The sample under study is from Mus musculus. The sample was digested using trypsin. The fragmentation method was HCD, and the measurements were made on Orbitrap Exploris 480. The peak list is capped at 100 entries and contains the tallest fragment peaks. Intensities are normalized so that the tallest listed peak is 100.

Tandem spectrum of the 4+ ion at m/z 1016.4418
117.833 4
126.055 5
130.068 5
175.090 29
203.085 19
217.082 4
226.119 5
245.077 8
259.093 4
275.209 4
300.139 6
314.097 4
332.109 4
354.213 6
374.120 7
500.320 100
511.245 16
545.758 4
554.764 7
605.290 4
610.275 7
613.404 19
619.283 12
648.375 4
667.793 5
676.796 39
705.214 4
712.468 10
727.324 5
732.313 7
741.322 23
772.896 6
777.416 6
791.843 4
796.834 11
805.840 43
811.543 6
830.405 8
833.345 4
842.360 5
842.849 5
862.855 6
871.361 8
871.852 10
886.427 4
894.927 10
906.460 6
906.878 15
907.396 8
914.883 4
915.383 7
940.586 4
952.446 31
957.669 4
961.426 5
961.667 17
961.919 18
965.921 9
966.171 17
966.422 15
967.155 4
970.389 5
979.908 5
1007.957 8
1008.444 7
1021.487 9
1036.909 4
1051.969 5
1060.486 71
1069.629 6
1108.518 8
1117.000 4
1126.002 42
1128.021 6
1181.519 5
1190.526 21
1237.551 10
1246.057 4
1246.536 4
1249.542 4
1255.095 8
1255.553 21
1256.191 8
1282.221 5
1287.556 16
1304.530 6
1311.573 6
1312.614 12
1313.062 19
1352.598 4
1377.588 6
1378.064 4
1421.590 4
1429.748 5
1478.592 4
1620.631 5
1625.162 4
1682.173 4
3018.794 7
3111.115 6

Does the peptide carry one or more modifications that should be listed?
No, nothing to report.

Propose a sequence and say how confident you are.
MAPPPKEVEEDSEDEEMSEDEDDSSGEEEVVIPQKK
Assignment confidence: very high, 99%
Other possibilities: -

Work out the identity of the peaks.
{"a2": 175.090, "b2": 203.085, "internal SE": 217.082, "internal PQ": 226.119, "internal ED": 245.077, "internal EE": 259.093, "y2": 275.209, "b3": 300.139, "internal EDS-H2O": 314.097, "internal EDS": 332.109, "internal PQK": 354.213, "internal EED": 374.120, "y4": 500.320, "b10-H2O²⁺": 545.758, "b10²⁺": 554.764, "y5": 613.404, "internal PPPKEV": 648.375, "y6": 712.468, "y14²⁺": 772.896, "y7": 811.543, "y15²⁺": 830.405, "b15-H2O²⁺": 833.345, "b15²⁺": 842.360, "y16-NH3²⁺": 886.427, "y16²⁺": 894.927, "b16²⁺": 906.878, "y8": 940.586, "y17²⁺": 952.446, "y34⁴⁺": 965.921, "y34⁴⁺ isotope": 966.171, "y34⁴⁺ 2nd isotope": 966.422, "y18-H2O²⁺": 1007.957, "y18-NH3²⁺": 1008.444, "y19-NH3²⁺": 1051.969, "y19²⁺": 1060.486, "y9": 1069.629, "y20-H2O²⁺": 1117.000, "y20²⁺": 1126.002, "y21-H2O²⁺": 1181.519, "y21²⁺": 1190.526, "y22-H2O²⁺": 1246.057, "y22-NH3²⁺": 1246.536, "y34³⁺": 1287.556, "y13": 1429.748}